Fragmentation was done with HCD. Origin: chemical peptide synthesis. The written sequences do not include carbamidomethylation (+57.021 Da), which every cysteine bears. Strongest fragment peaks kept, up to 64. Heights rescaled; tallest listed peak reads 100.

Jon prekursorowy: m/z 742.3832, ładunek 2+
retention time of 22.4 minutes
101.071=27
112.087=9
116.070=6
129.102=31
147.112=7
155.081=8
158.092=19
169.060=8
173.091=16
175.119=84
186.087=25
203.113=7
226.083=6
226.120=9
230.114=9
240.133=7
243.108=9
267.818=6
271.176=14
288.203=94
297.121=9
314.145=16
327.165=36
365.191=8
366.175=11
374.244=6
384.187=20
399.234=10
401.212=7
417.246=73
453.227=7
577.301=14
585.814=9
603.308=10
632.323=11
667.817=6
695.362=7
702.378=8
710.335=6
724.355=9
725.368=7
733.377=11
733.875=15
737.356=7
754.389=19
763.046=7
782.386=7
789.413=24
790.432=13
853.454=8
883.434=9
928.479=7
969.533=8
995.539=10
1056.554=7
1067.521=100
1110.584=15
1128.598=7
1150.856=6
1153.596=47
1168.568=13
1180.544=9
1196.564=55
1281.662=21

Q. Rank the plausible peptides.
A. ANQPQRSVADELR (high, 99%)

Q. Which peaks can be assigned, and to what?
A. b10 1067.521 | y2 288.203 | y1 175.119 | y3 417.246 | b11 1196.564 | y10-NH3 1153.596 | Q immonium 101.071 | b2 186.087 | y7 789.413 | y11-NH3 1281.662 | a2 158.092 | b3 314.145 | prec-NH3^2 733.875 | y10-NH3^2 577.301 | y2-NH3 271.176 | a11 1168.568 | prec-H2O^2 733.377 | y3-H2O 399.234 | y5 603.308 | y10^2 585.814 | b3-NH3 297.121 | R-NH3 immonium 112.087 | internal QP 226.120 | internal NQ 243.108 | y6 702.378 | b2-NH3 169.060 | b6 695.362 | b7 782.386 | y8-NH3 928.479

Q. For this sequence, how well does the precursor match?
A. The computed m/z is 742.3842; the error is therefore -1.4 ppm.

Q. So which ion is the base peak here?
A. Ion: b10. m/z: 1067.521. Corresponds to the first 10 residues (ANQPQRSVAD), charge 1+.

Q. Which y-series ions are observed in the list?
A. y1, y2, y3, y5, y6, y7 and y10.

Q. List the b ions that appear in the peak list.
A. b2, b3, b6, b7, b10 and b11.